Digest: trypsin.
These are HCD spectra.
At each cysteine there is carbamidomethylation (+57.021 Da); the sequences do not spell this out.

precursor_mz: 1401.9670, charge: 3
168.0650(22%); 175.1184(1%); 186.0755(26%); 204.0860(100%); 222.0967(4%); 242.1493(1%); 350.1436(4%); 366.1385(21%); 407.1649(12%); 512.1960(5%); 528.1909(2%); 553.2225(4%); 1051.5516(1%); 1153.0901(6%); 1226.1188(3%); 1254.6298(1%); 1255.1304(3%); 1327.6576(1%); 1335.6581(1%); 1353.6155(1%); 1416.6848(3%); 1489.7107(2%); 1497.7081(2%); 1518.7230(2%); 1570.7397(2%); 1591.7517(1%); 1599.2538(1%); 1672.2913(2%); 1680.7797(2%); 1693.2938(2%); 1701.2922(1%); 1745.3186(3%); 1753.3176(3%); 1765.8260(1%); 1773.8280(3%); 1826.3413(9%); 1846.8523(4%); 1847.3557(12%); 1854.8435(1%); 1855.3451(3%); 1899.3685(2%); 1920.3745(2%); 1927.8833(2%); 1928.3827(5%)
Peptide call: no peptide assigned